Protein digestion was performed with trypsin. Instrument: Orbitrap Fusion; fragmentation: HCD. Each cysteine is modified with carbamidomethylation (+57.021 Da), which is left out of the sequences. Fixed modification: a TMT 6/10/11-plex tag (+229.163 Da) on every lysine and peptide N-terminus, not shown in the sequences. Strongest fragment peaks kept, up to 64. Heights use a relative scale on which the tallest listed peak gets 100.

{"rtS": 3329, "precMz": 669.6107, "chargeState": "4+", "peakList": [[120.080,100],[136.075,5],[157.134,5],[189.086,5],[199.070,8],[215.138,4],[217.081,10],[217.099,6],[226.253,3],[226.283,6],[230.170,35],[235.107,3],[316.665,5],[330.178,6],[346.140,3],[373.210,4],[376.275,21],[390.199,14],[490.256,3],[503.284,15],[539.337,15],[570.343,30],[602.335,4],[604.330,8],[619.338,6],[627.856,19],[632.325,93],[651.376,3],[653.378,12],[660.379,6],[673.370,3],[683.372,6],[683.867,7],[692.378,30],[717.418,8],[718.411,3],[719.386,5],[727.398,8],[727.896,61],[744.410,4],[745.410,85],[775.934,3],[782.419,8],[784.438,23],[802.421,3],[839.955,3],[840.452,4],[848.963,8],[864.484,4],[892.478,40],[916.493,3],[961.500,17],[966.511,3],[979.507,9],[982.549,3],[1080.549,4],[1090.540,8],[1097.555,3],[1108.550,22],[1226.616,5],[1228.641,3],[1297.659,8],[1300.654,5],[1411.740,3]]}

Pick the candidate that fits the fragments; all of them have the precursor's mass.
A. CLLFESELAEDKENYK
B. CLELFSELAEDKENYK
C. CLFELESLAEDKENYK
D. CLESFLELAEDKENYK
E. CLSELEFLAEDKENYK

Result: B, CLELFSELAEDKENYK. The counts of b and y ions that match are 15 for A, 17 for B, 13 for C, 15 for D and 13 for E.

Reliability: almost certain
Marked peaks: imm(F) = 120.080; imm(Y) = 136.075; SE-28 internal = 189.086; SE-18 internal = 199.070; SE internal = 217.081; cleaved tag = 230.170; FS internal = 235.107; y1 = 376.275; b1 = 390.199; b2 = 503.284; y2 = 539.337; y5^2 = 570.343; EDK internal = 602.335; a3 = 604.330; y6-17^2 = 619.338; y6^2 = 627.856; b3 = 632.325; y3 = 653.378; AEDK internal = 673.370; y7-18^2 = 683.372; y7-17^2 = 683.867; y7^2 = 692.378; a4 = 717.418; y8-17^2 = 719.386; b4-18 = 727.398; y8^2 = 727.896; b4 = 745.410; y4 = 782.419; y9^2 = 784.438; y10-18^2 = 839.955; y10-17^2 = 840.452; y10^2 = 848.963; a5 = 864.484; b5 = 892.478; b6-18 = 961.500; b6 = 979.507; b7-18 = 1090.540; b7 = 1108.550